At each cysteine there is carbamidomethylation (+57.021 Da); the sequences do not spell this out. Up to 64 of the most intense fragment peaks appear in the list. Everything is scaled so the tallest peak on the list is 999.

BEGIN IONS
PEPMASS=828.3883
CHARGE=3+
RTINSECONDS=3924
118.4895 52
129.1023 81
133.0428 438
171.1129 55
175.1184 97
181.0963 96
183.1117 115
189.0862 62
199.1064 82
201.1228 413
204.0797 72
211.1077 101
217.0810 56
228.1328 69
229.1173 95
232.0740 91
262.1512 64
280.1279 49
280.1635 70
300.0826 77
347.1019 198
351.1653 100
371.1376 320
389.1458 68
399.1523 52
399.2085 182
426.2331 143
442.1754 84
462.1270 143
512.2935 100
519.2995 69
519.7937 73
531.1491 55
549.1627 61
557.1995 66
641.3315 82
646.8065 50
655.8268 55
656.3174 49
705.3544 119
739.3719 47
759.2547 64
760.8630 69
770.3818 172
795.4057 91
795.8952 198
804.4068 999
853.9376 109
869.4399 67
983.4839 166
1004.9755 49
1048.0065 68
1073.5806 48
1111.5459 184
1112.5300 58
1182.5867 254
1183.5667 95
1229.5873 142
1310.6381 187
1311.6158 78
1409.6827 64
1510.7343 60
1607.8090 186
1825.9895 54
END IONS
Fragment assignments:
y1 175.12
y2 262.15
y3 399.21
y4 512.29
y5 641.33
y6 770.38
y7 869.44
y8 983.48
y9 1111.55
y10 1182.59
y11 1310.64
y11++ 655.83
y12++ 705.35
y13 1510.73
y14 1607.81
y14++ 804.41
y15++ 853.94
y19++ 1048.01
b2 229.12
b3 389.15
y14-H2O++ 795.41
y14-NH3++ 795.90
b2-H2O 211.11
b3-H2O 371.14
b4-H2O 442.18
b5-H2O 557.20
b7-H2O 759.25
a2 201.12
int. PT-CO 171.11
int. PT-H2O 181.10
int. PT 199.11
int. CA-CO 204.08
int. VQ 228.13
int. CA 232.07
int. CAD 347.10
int. PTVQ 426.23
int. CADD 462.13
imm. C(cam) 133.04
Peptide: EVCADDSVPTVQAQNVEELHSR
ID confidence: 99%
Also possible: none close
Modified residues: only the fixed ones
Calculated monoisotopic mass: 2482.1394 Da
Error: +1.5 ppm
Matched intensity: 77%
Bond coverage: 17 of 21
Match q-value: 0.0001
Precursor neutral mass: 2482.143 Da

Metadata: The sample was prepared from Marchantia polymorpha. Conditions of this sample: run type: fraction series; material: thallus with rhizoids; pooled conditions: Tak-1, Tak-2, Mpfer-1, Mpmri-1; extract: strong cation exchange fractionation; fraction: SCX fraction 6. The proteins had been digested by trypsin. Spectra were recorded on Q Exactive Plus using HCD fragmentation.